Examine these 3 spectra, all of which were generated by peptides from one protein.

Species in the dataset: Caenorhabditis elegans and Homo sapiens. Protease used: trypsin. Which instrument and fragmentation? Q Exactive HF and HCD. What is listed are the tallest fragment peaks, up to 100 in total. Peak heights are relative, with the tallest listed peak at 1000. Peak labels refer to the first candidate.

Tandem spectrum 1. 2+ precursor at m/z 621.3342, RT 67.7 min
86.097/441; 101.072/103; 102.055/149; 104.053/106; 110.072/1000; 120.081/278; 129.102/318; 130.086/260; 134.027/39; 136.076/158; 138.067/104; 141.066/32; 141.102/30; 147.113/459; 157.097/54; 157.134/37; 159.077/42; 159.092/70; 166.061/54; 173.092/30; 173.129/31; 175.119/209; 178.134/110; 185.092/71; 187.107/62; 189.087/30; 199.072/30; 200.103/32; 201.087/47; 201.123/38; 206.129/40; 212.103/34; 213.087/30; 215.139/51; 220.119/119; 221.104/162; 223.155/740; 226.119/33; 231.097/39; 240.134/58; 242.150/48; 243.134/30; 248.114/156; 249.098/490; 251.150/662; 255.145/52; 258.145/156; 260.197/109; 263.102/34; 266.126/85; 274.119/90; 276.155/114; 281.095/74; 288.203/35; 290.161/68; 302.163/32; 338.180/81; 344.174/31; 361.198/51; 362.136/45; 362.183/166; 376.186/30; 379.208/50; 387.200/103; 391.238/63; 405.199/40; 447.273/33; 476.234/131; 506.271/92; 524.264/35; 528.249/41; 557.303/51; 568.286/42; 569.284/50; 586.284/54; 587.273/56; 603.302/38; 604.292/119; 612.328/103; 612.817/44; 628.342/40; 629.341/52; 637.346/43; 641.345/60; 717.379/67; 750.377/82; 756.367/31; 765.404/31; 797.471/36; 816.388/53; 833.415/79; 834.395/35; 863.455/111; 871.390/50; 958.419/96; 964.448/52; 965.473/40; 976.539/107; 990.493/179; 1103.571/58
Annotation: 147.113 [y1 +K], 260.197 [y2 +I], 391.238 [y3 +M], 750.377 [y6 +ETE], 863.455 [y7 +I], 976.539 [y8 +L], 557.303 [y9 2+ +H], 266.126 [b2 +QH], 379.208 [b3 +L], 129.102 [y1-H2O], 130.086 [y1-NH3], 248.114 [b2-H2O], 249.098 [b2-NH3], 361.198 [b3-H2O], 362.183 [b3-NH3], 302.163 [b5-H2O 2+], 833.415 [b7-H2O], 834.395 [b7-NH3], 964.448 [b8-H2O], 101.072 [a1], 612.328 [p-H2O 2+], 612.817 [p-NH3 2+], 213.087 [int. ET-H2O], 215.139 [int. IE-CO], 231.097 [int. ET], 243.134 [int. IE], 362.136 [int. TEM], 86.097 [immonium L/I], 102.055 [immonium E], 104.053 [immonium M], 110.072 [immonium H]
Matches:
1. QHLIETEMIK, probability 99%
Another precursor seems to contribute: HLSWLQAEEK, charge 2, m/z 620.82; its peaks: 251.150 [b2], 276.155 [y2], 338.180 [b3], 405.199 [y3], 476.234 [y4], 524.264 [b4], 604.292 [y5], 637.346 [b5], 717.379 [y6], 765.404 [b6], 990.493 [y8], 1103.571 [y9]

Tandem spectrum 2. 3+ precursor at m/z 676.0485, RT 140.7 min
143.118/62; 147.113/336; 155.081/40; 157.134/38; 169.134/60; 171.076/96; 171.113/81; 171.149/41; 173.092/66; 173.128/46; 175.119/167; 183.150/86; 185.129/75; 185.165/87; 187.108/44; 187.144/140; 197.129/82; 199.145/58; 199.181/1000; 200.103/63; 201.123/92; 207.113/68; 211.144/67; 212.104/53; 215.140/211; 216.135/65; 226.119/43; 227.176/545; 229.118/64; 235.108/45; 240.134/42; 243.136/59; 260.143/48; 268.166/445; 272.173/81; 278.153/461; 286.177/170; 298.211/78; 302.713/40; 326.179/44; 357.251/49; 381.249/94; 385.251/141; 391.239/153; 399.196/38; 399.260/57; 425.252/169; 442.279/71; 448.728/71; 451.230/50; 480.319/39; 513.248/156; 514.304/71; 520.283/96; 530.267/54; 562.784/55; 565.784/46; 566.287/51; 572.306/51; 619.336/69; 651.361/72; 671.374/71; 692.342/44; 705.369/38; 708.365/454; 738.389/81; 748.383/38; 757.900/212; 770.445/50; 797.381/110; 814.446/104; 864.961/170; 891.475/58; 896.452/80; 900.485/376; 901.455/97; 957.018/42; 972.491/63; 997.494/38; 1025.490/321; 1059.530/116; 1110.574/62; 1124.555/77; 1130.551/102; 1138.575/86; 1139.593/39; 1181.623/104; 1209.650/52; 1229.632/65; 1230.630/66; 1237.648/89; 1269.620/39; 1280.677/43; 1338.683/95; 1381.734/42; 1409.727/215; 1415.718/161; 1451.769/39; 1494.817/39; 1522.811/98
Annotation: 147.113 [y1 +K], 278.153 [y2 +M], 391.239 [y3 +I], 520.283 [y4 +E], 619.336 [y5 +V], 748.383 [y6 +E], 1415.718 [y12], 708.365 [y12 2+], 757.900 [y13 2+ +V], 814.446 [y14 2+ +L], 864.961 [y15 2+ +T], 900.485 [y16 2+ +A], 957.018 [y17 2+ +L], 227.176 [b2 +LL], 298.211 [b3 +A], 399.260 [b4 +T], 260.143 [y2-H2O], 972.491 [y8-H2O], 891.475 [y16-H2O 2+], 381.249 [b4-H2O], 199.181 [a2], 155.081 [int. PG], 157.134 [int. LA-CO], 169.134 [int. VP-CO], 173.092 [int. AT], 185.129 [int. LA], 187.144 [int. TL-CO], 197.129 [int. VP], 201.123 [int. DI-CO], 215.140 [int. TL], 229.118 [int. DI], 243.136 [int. IE], 268.166 [int. LAT-H2O], 286.177 [int. LAT]
Matches:
1. LLATLVPGRDIEEVEIMK, probability 99%

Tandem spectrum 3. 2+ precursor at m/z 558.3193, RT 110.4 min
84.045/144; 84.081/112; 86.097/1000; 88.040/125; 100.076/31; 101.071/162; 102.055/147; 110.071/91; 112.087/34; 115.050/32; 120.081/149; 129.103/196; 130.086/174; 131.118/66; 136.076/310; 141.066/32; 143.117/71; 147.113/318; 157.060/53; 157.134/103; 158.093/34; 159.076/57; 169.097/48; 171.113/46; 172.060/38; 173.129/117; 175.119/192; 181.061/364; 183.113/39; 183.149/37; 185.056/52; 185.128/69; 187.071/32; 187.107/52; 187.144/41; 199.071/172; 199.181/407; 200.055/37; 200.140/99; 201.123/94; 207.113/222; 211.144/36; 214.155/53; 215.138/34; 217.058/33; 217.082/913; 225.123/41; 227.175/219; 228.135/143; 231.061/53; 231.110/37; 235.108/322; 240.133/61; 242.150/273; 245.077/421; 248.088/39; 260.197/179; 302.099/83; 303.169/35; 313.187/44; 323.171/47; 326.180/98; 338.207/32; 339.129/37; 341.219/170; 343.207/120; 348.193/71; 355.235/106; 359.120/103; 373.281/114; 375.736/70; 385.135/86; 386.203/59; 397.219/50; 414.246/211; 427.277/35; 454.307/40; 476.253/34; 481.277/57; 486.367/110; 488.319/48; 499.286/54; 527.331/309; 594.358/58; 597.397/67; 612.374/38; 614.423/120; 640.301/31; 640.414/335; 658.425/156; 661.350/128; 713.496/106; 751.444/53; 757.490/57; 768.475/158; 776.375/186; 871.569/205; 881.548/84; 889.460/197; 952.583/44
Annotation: 147.113 [y1 +K], 260.197 [y2 +L], 373.281 [y3 +L], 486.367 [y4 +L], 614.423 [y5 +Q], 713.496 [y6 +V], 871.569 [y8 +GT], 245.077 [b2 +DE], 302.099 [b3 +G], 129.103 [y1-H2O], 130.086 [y1-NH3], 597.397 [y5-NH3], 427.277 [y8-H2O 2+], 385.135 [b4-H2O], 88.040 [a1], 217.082 [a2], 341.219 [int. VQL], 355.235 [int. QLL], 386.203 [int. GTVQ], 84.045 [immonium E-H2O], 84.081 [immonium K-NH3], 86.097 [immonium L/I], 101.071 [immonium Q], 102.055 [immonium E]
Matches:
1. DEGTVQLLLK, probability 99%
Another precursor seems to contribute: YALQLIAPAR, charge 2, m/z 558.33; its peaks: 175.119 [y1], 235.108 [b2], 343.207 [y3], 348.193 [b3], 414.246 [y4], 476.253 [b4], 527.331 [y5], 640.414 [y6], 768.475 [y7]

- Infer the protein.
  Spectrin beta chain (unc-70, E0AHA7, Caenorhabditis elegans).